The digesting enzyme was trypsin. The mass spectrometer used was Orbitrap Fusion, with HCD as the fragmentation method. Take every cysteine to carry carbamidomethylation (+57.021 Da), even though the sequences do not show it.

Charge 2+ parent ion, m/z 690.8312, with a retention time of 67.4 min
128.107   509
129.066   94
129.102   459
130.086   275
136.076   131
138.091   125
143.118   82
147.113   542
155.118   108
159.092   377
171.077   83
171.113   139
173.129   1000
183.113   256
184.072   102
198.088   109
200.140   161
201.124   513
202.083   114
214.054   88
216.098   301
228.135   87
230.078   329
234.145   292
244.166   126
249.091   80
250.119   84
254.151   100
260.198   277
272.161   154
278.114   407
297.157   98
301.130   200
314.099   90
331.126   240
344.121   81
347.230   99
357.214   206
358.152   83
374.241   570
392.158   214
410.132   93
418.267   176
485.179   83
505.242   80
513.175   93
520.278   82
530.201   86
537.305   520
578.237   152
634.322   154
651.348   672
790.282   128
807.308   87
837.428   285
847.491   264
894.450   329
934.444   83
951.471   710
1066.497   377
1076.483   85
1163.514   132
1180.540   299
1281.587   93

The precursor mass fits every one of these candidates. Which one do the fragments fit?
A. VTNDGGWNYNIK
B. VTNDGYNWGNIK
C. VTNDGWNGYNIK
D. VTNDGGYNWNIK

Answer: A
Compare the matched b and y ions: 12 for A, 9 for B, 10 for C and 10 for D.

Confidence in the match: 0.99
Matched peaks: y1-H2O (129.10), y1-NH3 (130.09), Imm-Y (136.08), y1 (147.11), Imm-W (159.09), a2 (173.13), b2-H2O (183.11), internal TN-H2O (198.09), internal NI-CO (200.14), b2 (201.12), internal ND-CO (202.08), internal TN (216.10), internal NI (228.14), internal ND (230.08), internal NY-CO (250.12), y2 (260.20), internal NY (278.11), b3-H2O (297.16), internal WN (301.13), internal TND (331.13), internal NDGG (344.12), y3-NH3 (357.21), internal GWN (358.15), y3 (374.24), internal NYN (392.16), internal NYNI (505.24), y4-NH3 (520.28), y4 (537.31), internal WNYN (578.24), y5-NH3 (634.32), y5 (651.35), y6 (837.43), y7 (894.45), y8-NH3 (934.44), y8 (951.47), y9 (1066.50), y10-NH3 (1163.51), y10 (1180.54), y11 (1281.59)